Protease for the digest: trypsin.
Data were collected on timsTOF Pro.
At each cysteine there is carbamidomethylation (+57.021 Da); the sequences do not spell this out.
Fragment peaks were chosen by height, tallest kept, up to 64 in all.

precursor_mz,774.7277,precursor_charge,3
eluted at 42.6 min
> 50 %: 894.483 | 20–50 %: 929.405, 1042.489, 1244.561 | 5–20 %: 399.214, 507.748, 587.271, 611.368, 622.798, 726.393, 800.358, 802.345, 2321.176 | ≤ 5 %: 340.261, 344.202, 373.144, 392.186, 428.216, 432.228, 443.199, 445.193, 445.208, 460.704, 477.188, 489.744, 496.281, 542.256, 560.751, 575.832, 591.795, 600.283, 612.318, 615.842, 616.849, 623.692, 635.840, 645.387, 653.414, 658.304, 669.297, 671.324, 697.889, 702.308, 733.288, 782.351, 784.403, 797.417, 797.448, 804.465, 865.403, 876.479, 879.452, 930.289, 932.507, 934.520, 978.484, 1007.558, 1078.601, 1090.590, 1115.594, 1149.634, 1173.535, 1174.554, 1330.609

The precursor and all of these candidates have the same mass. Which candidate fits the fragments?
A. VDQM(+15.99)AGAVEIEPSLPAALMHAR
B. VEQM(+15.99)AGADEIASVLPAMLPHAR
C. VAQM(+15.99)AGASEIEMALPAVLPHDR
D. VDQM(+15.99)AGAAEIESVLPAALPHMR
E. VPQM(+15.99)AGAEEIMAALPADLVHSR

Choose E, VPQM(+15.99)AGAEEIMAALPADLVHSR.

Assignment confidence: 0.85
Competing matches: PVQM(+15.99)AGAEEIMAALPADLVHSR 0.10
What each peak is (best match): y3 399.21; int PADLV 496.28; b6 600.28; y5 611.37; b7 671.32; y6 726.39; b8-H2O 782.35; y7 797.42; b8 800.36; b9-CH4SO 865.40; y8-H2O 876.48; y8 894.48; b9 929.41; b10-CH4SO 978.48; y9 1007.56; b10 1042.49; y10 1078.60; y11 1149.63; b11 1173.54; b12 1244.56